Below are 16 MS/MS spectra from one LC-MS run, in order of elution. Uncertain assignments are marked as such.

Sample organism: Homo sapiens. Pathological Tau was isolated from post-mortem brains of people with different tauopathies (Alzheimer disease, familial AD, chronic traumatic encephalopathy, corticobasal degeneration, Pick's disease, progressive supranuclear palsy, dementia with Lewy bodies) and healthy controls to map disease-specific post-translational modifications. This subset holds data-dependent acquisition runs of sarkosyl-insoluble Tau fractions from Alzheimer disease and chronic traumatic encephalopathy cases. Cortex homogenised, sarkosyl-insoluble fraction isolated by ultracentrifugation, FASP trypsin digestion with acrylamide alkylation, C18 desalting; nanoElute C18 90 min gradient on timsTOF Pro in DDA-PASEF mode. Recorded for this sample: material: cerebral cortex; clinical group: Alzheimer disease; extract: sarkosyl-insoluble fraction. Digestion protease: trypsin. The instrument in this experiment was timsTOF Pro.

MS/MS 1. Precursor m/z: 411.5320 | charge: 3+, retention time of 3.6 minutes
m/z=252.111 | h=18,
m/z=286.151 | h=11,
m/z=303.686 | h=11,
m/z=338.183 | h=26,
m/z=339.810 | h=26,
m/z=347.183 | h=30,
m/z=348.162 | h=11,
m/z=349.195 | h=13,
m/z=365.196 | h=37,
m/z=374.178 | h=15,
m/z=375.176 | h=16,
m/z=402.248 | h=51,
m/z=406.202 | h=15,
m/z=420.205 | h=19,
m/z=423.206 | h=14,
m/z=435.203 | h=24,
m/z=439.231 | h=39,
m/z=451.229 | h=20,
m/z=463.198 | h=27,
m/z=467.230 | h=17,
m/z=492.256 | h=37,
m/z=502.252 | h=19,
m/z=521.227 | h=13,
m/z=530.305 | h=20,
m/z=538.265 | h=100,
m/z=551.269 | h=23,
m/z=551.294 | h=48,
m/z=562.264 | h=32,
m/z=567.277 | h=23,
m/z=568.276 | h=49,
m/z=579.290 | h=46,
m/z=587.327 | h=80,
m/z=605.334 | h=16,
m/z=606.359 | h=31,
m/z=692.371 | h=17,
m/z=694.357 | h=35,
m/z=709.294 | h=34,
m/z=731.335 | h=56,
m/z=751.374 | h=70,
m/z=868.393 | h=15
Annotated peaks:
b2 252.111
y2 338.183
b3-H2O 347.183
b3-NH3 348.162
b3 365.196
y3 439.231
b4 502.252
b8-NH3 2+ 521.227
y4 568.276
y5 731.335
y6 868.393
ID: HNIHYETYR
Reliability: 0.99
Other possibilities: none
Chemical formula: C55H77N17O16 | Mass error: +0.6 ppm | Intensity explained: 26% | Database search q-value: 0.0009 | Protein: Neuronal-specific septin-3 (SEPTIN3, Q9UH03)

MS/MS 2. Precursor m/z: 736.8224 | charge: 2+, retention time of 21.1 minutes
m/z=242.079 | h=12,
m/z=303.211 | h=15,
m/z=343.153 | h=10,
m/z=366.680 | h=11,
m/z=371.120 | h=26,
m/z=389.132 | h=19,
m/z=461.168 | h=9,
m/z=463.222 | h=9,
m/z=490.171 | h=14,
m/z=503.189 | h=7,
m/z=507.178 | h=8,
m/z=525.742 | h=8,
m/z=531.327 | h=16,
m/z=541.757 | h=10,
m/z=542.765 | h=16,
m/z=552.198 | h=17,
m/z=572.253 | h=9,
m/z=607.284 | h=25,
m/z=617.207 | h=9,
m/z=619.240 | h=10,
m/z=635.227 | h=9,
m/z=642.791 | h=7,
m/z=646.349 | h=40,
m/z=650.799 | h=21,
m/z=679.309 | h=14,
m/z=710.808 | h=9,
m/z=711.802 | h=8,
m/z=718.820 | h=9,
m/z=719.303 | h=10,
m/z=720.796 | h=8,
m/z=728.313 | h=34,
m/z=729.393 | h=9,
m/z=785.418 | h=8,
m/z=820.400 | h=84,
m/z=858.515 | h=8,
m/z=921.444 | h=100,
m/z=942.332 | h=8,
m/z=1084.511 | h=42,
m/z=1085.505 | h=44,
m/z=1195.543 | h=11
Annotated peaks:
b3-H2O 242.079
y2 303.211
b4-H2O 371.120
b4 389.132
y4 531.327
y8 2+ 542.765
b5 552.198
y9 2+ 607.284
b6-H2O 635.227
y5 646.349
y10 2+ 650.799
y11 2+ 679.309
parent-NH3 2+ 728.313
y6 820.400
y7 921.444
b8 942.332
y8 1084.511
y8 isotope 1085.505
y9-H2O 1195.543
ID: DGSEYTC[Propionamide]DVEKR
Reliability: 0.99
Other possibilities: none
Chemical formula: C59H93N17O25S | Mass error: +3.6 ppm | Intensity explained: 74% | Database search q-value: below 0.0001 | Protein: Band 4.1-like protein 3 (EPB41L3, Q9Y2J2)

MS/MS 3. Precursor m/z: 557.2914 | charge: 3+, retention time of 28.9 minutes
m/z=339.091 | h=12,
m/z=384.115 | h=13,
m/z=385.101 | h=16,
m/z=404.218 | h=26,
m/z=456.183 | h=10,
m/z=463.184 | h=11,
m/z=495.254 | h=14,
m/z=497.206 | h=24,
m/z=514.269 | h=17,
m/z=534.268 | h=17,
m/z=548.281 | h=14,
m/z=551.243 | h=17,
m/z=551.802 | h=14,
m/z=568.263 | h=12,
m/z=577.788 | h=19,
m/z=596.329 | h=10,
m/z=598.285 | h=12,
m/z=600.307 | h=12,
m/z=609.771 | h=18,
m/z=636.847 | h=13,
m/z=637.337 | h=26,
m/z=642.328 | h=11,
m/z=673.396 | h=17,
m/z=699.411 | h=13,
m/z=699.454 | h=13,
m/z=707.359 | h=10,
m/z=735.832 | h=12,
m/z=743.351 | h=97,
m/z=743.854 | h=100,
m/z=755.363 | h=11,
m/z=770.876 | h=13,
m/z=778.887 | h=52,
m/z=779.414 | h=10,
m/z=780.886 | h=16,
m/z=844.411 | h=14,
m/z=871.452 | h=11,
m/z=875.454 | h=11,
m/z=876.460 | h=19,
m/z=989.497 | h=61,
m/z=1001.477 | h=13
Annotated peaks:
y3 404.218
y8 2+ 495.254
b6-NH3 551.243
y9 2+ 551.802
b6 568.263
y10-NH3 2+ 600.307
y11 2+ 637.337
y5 673.396
y14 2+ 778.887
y7 875.454
y8 989.497
ID: LVS[Dehydrated]DGNINSDRIQEK
Reliability: 0.45
Other possibilities: LVSD[Dehydrated]GNINSDRIQEK, probability 0.40
Localization is not certain.
Protein: Spectrin beta chain, non-erythrocytic 1 (SPTBN1, Q01082)

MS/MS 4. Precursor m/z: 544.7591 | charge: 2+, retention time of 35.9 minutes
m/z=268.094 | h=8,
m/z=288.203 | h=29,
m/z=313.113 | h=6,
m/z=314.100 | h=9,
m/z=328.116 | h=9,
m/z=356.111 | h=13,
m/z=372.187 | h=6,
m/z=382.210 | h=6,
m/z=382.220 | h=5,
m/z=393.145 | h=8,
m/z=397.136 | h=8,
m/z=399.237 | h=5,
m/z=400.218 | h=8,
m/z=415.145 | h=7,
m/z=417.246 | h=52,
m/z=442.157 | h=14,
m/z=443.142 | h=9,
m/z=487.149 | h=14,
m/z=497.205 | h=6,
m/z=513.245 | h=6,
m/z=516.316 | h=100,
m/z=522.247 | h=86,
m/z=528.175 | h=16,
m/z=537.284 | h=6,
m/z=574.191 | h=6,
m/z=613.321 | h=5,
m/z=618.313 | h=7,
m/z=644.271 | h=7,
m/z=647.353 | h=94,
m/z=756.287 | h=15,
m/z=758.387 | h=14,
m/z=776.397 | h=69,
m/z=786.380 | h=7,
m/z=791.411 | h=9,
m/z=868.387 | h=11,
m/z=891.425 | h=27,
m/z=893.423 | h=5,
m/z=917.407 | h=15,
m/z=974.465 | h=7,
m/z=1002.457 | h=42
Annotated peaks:
y2 288.203
b3 313.113
int(T[Dehydrated]DE) 328.116
y3-H2O 399.237
y3-NH3 400.218
y3 417.246
b4 442.157
y4 516.316
y5 647.353
y6-H2O 758.387
y6 776.397
y7 891.425
y8 974.465
ID: NT[Dehydrated]DEMVELR
Reliability: 0.90
Other possibilities: none
Chemical formula: C44H73N13O17S | Mass error: +6.3 ppm | Intensity explained: 56% | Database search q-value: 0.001 | Protein: Heterogeneous nuclear ribonucleoprotein K (HNRNPK, P61978)

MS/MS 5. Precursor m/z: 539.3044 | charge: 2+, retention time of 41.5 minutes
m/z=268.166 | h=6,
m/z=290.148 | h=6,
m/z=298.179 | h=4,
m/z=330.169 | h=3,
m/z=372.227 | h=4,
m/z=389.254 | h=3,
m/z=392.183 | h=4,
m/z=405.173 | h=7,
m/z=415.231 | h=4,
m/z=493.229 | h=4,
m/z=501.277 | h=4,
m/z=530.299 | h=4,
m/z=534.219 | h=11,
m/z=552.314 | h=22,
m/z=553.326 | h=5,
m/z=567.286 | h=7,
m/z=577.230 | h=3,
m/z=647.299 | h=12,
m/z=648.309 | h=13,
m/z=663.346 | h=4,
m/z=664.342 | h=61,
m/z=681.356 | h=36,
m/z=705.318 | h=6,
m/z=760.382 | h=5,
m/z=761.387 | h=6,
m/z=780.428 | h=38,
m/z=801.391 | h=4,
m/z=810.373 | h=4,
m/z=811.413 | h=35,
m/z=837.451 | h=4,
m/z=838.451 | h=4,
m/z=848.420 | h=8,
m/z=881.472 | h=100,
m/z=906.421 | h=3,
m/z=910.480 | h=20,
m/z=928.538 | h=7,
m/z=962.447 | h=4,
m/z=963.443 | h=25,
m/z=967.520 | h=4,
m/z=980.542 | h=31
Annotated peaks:
b3 298.179
int(TVE) 330.169
y3-NH3 372.227
y3 389.254
int(VEY) 392.183
int(TVEY) 493.229
parent-H2O 2+ 530.299
y4 552.314
y5-H2O 663.346
y5 681.356
y6 780.428
y7 881.472
y8 980.542
ID: PVTVEYITR
Reliability: 0.99
Other possibilities: none
Chemical formula: C49H80N12O15 | Mass error: +7.1 ppm | Intensity explained: 48% | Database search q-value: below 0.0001

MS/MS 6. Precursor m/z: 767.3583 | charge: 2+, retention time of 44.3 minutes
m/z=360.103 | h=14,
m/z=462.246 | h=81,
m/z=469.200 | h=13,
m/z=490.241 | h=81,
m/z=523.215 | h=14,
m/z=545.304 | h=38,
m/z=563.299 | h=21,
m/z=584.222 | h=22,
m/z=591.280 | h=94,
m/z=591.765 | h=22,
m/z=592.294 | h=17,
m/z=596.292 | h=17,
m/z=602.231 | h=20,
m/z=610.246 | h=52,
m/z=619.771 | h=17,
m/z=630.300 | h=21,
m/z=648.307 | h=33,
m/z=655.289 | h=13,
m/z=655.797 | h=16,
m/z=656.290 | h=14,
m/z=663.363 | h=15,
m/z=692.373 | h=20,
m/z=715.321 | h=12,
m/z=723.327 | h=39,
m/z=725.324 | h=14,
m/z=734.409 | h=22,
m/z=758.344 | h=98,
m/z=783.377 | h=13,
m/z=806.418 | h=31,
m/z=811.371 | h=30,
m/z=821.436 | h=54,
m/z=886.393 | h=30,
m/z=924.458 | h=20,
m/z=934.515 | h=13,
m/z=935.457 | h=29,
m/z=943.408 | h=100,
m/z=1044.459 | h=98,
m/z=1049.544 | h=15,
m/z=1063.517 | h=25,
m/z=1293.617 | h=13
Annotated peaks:
a5 462.246
b5 490.241
y3 523.215
b6 591.280
y4 610.246
y10 2+ 619.771
b7-H2O 630.300
b7 648.307
y11 2+ 655.289
y5 723.327
parent-H2O 2+ 758.344
a8 783.377
b8 811.371
y6 886.393
b9 924.458
y7 943.408
y8 1044.459
ID: [Glu->pyro-Glu]-ELAGHTGYLSC[Propionamide]C[Propionamide]R
Reliability: 0.75
Other possibilities: none

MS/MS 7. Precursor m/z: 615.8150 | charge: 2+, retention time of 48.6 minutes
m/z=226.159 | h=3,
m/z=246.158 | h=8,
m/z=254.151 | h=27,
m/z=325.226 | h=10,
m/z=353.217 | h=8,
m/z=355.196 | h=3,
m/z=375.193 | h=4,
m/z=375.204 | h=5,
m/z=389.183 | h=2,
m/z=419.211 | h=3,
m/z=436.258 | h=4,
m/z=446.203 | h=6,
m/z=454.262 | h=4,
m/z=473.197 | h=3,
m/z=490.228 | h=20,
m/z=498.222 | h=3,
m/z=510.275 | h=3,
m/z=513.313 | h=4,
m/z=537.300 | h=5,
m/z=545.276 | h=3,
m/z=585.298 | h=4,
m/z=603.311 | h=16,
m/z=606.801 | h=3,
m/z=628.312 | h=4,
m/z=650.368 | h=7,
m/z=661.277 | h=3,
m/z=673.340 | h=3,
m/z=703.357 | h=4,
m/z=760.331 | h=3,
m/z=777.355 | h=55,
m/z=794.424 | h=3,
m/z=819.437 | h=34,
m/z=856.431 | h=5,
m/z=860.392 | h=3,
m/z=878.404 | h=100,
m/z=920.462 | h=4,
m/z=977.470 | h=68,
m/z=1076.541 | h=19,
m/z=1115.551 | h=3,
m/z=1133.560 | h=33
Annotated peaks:
a3 226.159
y2 246.158
b3 254.151
a4 325.226
b4 353.217
y3 375.204
y6 2+ 389.183
b5-H2O 436.258
b5 454.262
y4-NH3 473.197
y4 490.228
y5-H2O 585.298
y5 603.311
parent-H2O 2+ 606.801
b6 628.312
y6-NH3 760.331
y6 777.355
b8 856.431
y7-H2O 860.392
y7 878.404
y8 977.470
y9 1076.541
y10-H2O 1115.551
y10 1133.560
ID: PGVVTC[Propionamide]LDEAR
Reliability: 0.99
Other possibilities: none
Chemical formula: C51H87N15O18S | Mass error: +6.5 ppm | Intensity explained: 82% | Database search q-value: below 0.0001 | Protein: Ubiquitin-like modifier-activating enzyme 1 (UBA1, P22314)

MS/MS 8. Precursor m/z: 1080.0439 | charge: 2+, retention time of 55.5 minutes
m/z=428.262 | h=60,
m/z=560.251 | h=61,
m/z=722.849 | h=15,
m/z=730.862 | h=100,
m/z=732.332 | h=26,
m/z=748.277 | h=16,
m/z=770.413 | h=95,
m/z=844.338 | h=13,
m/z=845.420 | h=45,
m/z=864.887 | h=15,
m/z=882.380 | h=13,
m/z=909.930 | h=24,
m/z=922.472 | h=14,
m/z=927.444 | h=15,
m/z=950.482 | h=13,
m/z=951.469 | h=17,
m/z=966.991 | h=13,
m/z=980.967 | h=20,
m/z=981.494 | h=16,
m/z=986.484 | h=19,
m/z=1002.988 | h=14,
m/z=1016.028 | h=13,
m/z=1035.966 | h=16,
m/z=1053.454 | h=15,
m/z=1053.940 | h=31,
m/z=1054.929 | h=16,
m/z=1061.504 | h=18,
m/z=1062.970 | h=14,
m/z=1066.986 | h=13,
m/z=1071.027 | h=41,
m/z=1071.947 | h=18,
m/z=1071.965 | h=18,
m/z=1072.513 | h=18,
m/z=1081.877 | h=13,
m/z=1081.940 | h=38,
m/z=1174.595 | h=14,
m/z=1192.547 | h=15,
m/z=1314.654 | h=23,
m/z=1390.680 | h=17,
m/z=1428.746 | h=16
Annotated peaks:
y4 428.262
b5 560.251
b7 732.332
y7 770.413
b8 845.420
y9 986.484
parent-H2O 2+ 1071.027
y12 1314.654
ID: KAC[Propionamide]ADATLSQITN[Deamidated]NIDPVGR
Reliability: 0.80
Other possibilities: none

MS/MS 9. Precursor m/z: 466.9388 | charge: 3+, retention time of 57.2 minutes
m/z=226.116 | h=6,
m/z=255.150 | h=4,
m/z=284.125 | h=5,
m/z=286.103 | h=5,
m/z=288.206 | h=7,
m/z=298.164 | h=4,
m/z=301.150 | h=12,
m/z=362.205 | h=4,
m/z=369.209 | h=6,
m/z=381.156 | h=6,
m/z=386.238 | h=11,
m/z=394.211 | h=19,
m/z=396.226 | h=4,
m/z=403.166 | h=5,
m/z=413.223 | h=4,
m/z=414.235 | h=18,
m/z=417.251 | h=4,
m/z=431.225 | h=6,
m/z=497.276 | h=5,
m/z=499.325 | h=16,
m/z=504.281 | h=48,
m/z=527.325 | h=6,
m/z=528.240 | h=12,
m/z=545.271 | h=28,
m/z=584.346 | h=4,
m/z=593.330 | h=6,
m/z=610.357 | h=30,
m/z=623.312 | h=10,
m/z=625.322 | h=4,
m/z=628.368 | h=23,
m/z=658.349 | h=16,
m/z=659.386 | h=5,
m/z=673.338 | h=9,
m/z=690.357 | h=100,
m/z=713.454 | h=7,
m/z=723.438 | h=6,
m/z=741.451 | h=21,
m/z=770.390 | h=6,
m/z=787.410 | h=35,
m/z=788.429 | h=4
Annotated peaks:
b3-NH3 284.125
b3 301.150
y3 362.205
a4 386.238
b4-H2O 396.226
b4 414.235
y4 431.225
a5 499.325
b5 527.325
y5-NH3 528.240
y5 545.271
b6-H2O 610.357
b6 628.368
y6 658.349
a7 713.454
b7-H2O 723.438
b7 741.451
ID: KGDILTLLNS[Dehydrated]TNK
Reliability: 0.50
Other possibilities: KGDILTLLNST[Dehydrated]NK, probability 0.35
Localization is not certain.
Protein: Spectrin alpha chain, non-erythrocytic 1 (SPTAN1, Q13813)

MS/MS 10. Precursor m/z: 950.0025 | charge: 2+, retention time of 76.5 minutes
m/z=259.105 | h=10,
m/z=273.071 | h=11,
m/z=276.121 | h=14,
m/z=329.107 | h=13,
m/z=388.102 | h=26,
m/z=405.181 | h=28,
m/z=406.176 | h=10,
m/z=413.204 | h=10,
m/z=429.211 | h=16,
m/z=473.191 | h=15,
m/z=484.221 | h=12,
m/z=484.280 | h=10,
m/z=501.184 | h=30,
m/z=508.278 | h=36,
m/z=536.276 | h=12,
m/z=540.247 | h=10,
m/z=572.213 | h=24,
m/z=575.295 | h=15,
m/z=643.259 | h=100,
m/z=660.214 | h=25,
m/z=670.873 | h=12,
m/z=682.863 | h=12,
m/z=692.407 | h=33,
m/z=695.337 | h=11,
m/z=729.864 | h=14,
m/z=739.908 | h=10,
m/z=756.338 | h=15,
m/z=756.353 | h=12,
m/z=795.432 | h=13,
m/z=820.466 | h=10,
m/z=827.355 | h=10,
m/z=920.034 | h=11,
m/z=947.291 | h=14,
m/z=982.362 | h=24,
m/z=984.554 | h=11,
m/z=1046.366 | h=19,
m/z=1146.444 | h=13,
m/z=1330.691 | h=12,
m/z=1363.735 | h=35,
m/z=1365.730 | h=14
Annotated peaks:
b3 276.121
b4-H2O 405.181
a5 508.278
b5 536.276
y5 692.407
y6 820.466
y12 1363.735
ID: SSTFIGNSTAIQELFKR
Reliability: 0.75
Other possibilities: none

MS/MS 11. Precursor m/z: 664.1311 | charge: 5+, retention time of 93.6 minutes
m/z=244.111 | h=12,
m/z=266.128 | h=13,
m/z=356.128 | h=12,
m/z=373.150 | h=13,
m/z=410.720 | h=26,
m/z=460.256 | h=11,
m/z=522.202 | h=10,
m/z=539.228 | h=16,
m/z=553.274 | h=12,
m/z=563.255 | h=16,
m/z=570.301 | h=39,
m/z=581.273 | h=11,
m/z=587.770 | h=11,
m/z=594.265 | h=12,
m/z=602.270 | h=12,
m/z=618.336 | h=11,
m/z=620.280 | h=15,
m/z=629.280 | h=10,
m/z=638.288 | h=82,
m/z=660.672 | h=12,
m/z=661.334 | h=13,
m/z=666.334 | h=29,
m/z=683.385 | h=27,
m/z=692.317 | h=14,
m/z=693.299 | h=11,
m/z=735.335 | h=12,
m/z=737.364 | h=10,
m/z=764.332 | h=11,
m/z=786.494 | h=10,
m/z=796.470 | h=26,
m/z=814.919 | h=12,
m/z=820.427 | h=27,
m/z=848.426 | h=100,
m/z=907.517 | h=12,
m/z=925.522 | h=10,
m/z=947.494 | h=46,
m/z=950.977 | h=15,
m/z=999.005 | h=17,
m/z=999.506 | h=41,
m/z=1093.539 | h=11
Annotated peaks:
int(WG) 244.111
int(HQ) 266.128
int(WGE) 373.150
y5-NH3 553.274
b5-H2O 563.255
y5 570.301
b5 581.273
y10 2+ 618.336
b6-H2O 620.280
b6 638.288
y6 683.385
b7 735.335
b14 2+ 737.364
y7 796.470
y14 2+ 814.919
b8 848.426
y8-H2O 907.517
y8 925.522
b9 947.494
y17 2+ 950.977
y18 2+ 999.506
ID: VDHQTGPIVWGEPGTNGQHAFYQ[Deamidated]LIHQGTK
Reliability: 0.55
Other possibilities: VDHQTGPIVWGEPGTN[Deamidated]GQHAFYQLIHQGTK, probability 0.20; VDHQTGPIVWGEPGTNGQ[Deamidated]HAFYQLIHQGTK, probability 0.10
Localization is not certain.
Protein: Glucose-6-phosphate isomerase (GPI, P06744)

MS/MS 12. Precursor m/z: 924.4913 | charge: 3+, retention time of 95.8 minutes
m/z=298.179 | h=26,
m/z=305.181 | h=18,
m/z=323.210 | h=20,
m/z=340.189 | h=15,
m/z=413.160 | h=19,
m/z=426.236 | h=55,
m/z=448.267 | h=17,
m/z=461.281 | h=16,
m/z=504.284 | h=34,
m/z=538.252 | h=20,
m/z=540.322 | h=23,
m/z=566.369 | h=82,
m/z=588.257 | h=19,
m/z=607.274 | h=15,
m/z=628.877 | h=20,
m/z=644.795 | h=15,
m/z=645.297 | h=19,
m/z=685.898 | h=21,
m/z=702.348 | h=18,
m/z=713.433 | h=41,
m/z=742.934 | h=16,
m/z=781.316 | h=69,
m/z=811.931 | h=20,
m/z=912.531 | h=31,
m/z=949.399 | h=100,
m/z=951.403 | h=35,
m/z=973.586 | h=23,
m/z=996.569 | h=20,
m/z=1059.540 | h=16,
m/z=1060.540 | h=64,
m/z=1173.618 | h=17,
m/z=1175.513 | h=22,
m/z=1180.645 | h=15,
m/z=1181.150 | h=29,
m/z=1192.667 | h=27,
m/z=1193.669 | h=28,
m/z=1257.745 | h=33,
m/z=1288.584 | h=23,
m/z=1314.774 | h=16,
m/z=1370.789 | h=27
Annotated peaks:
int(PPK) 323.210
int(PEL) 340.189
b3 413.160
y5 566.369
b10 2+ 588.257
b5 607.274
y11 2+ 628.877
b11 2+ 644.795
b11 2+ isotope 645.297
y13 2+ 685.898
y6 713.433
b6 781.316
b8 949.399
y8 973.586
b10 1175.513
b11 1288.584
y13 1370.789
ID: HTC[Propionamide]PPC[Propionamide]PAPELLGGPSVFLFPPKPK
Reliability: 0.90
Other possibilities: none
Chemical formula: C130H199N31O32S2 | Mass error: +6.6 ppm | Intensity explained: 48% | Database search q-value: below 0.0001

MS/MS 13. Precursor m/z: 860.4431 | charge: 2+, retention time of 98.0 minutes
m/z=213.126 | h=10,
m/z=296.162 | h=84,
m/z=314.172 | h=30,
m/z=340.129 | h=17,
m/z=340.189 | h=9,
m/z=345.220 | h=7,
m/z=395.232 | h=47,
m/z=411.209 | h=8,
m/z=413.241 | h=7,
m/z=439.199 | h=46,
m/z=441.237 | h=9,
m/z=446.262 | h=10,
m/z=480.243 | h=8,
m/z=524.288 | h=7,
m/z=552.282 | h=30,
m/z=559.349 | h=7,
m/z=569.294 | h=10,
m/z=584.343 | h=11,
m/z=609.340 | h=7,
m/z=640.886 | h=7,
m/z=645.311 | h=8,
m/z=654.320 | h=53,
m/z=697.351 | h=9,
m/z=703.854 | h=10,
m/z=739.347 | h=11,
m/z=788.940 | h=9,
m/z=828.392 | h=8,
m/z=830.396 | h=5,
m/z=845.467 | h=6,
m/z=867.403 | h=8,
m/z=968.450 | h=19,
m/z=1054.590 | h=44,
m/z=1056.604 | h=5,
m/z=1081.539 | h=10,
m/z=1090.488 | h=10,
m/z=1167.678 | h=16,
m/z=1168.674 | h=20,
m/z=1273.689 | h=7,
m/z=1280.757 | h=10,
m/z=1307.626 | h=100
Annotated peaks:
b2 213.126
b3-H2O 296.162
b3 314.172
int(PEL) 340.189
b4-H2O 395.232
b4 413.241
int(PELT) 441.237
y4 480.243
int(PELTQ) 569.294
y11-H2O 2+ 645.311
y11 2+ 654.320
int(PELTQQ) 697.351
y12 2+ 703.854
y6 739.347
y7 867.403
y8 968.450
y9 1081.539
y11 1307.626
ID: [Formyl]-ALTVPELTQQMFDAK
Reliability: 0.85
Other possibilities: none
Chemical formula: C76H122N18O25S | Mass error: +9.7 ppm | Intensity explained: 60% | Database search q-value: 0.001

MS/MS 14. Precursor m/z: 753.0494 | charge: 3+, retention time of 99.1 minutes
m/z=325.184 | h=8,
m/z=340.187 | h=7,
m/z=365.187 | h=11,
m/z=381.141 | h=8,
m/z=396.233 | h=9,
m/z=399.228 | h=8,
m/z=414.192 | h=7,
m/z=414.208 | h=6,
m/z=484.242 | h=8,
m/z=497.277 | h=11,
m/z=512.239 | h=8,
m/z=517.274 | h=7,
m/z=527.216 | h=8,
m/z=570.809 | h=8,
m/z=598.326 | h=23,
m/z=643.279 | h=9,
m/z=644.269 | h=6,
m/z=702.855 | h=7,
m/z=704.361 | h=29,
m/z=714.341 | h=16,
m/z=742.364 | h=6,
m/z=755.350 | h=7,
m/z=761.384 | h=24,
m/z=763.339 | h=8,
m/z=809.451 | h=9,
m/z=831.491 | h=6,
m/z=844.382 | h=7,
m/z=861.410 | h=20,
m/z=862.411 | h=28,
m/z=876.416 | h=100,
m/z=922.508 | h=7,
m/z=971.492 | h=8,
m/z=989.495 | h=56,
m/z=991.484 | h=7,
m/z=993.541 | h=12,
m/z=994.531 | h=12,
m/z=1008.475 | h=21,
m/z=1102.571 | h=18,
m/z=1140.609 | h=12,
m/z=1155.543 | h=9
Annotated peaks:
int(PEI) 340.187
y3 365.187
y6 704.361
b8 714.341
y7 761.384
b9-NH3 844.382
b9 861.410
y8 876.416
y9-H2O 971.492
y9 989.495
b10 1008.475
y10 1102.571
b11 1155.543
ID: AVANETGAFFFLIN[Deamidated]GPEIMSK
Reliability: 0.90
Other possibilities: none
Chemical formula: C104H157N23O31S | Mass error: +5.6 ppm | Intensity explained: 56% | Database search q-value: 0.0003 | Protein: Transitional endoplasmic reticulum ATPase (VCP, P55072)

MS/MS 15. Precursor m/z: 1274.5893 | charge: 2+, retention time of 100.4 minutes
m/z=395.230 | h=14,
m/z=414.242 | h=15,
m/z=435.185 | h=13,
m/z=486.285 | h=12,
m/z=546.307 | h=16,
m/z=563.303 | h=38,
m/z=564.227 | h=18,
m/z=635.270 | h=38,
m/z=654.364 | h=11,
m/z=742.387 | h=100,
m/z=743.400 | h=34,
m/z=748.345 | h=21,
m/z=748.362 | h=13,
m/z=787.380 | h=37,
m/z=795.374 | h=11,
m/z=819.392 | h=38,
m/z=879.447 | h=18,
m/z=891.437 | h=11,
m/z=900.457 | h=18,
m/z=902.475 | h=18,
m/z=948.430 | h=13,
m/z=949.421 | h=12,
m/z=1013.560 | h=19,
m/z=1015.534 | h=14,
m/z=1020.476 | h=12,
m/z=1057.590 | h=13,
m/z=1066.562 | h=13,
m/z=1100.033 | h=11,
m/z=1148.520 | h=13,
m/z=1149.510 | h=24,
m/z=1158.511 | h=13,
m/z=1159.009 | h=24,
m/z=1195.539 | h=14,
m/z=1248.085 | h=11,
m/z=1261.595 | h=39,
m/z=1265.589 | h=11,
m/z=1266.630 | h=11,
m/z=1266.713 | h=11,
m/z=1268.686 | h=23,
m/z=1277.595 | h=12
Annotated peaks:
b4 435.185
y5 563.303
b5 564.227
b6 635.270
b7 748.345
y7-H2O 795.374
b8 819.392
b9 948.430
b21-H2O 2+ 1149.510
y10 1158.511
parent-H2O 2+ 1265.589
b12 1277.595
ID: TAFDEAIAELDTLSEESYKDSTL
Reliability: 0.90
Other possibilities: none
Chemical formula: C110H170N24O45 | Mass error: -4.4 ppm | Intensity explained: 31% | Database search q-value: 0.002 | Protein: 14-3-3 protein zeta/delta (YWHAZ, P63104)

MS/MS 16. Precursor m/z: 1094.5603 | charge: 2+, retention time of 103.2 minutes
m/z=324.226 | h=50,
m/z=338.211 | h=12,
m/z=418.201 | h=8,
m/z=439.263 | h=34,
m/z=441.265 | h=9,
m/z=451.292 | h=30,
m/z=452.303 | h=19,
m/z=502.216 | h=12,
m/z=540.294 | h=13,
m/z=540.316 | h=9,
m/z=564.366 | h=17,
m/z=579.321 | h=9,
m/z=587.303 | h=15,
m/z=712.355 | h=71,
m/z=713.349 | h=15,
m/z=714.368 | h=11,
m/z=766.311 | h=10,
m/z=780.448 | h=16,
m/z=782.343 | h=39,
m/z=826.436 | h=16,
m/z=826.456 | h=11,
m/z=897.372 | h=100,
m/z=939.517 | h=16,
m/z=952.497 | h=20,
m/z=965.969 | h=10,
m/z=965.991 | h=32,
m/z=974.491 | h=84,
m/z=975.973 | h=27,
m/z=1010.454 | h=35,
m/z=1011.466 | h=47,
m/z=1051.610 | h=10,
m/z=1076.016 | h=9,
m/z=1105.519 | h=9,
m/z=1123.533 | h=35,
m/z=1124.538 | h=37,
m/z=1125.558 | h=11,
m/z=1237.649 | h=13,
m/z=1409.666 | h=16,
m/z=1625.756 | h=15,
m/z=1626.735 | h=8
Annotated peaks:
int(PLL) 324.226
b3 338.211
b4 451.292
b5 564.366
b7 780.448
y7 782.343
y8 897.372
b9 952.497
y18-NH3 2+ 965.969
y18 2+ 974.491
y9 1010.454
y10-H2O 1105.519
y10 1123.533
y10 isotope 1124.538
ID: [Formyl]-LVPLLDTGDIIIDGGNSEYR
Reliability: 0.90
Other possibilities: none
Chemical formula: C96H154N24O34 | Mass error: +0.1 ppm | Intensity explained: 51% | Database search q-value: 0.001 | Protein: 6-phosphogluconate dehydrogenase, decarboxylating (PGD, P52209)